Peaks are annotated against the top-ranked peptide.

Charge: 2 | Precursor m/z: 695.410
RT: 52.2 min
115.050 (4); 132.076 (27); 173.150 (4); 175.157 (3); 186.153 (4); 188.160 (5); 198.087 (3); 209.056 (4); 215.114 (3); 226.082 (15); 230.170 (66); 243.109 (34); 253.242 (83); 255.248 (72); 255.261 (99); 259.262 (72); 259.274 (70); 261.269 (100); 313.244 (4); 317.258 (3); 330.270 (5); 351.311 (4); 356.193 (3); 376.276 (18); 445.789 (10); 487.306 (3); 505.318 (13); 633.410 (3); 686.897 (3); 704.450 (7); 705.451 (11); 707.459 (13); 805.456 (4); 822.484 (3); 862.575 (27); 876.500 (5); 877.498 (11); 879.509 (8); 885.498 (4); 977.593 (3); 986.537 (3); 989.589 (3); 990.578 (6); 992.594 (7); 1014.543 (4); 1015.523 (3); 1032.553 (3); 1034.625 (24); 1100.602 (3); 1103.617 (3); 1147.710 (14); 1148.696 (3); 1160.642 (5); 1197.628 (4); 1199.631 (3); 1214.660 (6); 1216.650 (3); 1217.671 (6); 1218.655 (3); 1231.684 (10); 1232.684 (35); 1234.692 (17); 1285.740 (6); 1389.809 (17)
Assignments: 215.114 a2; 226.082 b2-NH3; 230.170 intact tag; 243.109 b2; 356.193 b3; 376.276 y1; 487.306 y2-H2O; 505.318 y2; 686.897 parent-NH3^2; 862.575 y3; 885.498 b6; 1014.543 b7; 1034.625 y5; 1147.710 y6; 1389.809 parent
Leading candidate: NQIGDK(tmt)EK(tmt)
Confidence in the match: 99%
Molecular formula: C54[13C]8H106N14[15N]2O19 | Monoisotopic mass: 1388.8029 Da | Intensity explained: 24% | Bonds covered: 5 of 7 | Observed mass: 1388.805 Da | Order not fixed by the main ion series: N1-Q2, G4-D5

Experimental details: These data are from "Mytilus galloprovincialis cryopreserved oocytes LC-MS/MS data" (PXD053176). The sample was sourced from Mytilus galloprovincialis. Protease for the digest: trypsin. Measured on LTQ Orbitrap Elite.